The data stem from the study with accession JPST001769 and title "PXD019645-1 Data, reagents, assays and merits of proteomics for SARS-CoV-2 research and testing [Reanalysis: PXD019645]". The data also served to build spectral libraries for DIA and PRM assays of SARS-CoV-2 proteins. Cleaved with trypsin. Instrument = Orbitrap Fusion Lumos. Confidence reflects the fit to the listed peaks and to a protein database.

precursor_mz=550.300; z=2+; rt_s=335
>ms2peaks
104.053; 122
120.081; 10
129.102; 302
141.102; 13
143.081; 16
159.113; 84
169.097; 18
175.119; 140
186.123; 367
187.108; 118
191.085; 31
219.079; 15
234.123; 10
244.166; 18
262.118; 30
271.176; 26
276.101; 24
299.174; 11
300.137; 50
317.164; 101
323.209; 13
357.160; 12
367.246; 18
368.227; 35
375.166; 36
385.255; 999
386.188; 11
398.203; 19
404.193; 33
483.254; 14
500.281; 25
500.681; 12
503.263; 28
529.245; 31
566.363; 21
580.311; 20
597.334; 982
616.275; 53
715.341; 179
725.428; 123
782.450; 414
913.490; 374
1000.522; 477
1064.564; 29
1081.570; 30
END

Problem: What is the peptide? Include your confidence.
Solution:
* VSMGKPDPLR, 0.99

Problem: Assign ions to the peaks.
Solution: 104.05 imm(M) | 159.11 a_2 | 169.10 b_2-H2O | 175.12 y_1 | 186.12 internal-GK | 187.11 b_2 | 191.09 internal-SM-CO | 219.08 internal-SM | 271.18 y_2-NH3 | 276.10 internal-SMG | 299.17 y_5^2 | 300.14 b_3-H2O | 317.16 internal-MGK | 357.16 b_4-H2O | 367.25 y_3-H2O | 368.23 y_3-NH3 | 375.17 b_4 | 385.26 y_3 | 398.20 internal-GKPD | 404.19 internal-SMGK | 483.25 y_4-NH3 | 500.28 y_4 | 503.26 b_5 | 580.31 y_5-NH3 | 597.33 y_5 | 715.34 b_7 | 725.43 y_6 | 782.45 y_7 | 913.49 y_8 | 1000.52 y_9

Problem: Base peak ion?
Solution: At m/z 385.255 the ion is y_3, which denotes the last 3 residues (PLR), charge 1+.

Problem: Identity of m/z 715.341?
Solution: m/z 715.341 is due to b_7, that is, the first 7 residues (VSMGKPD), charge 1+.

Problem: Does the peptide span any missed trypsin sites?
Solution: Zero missed sites.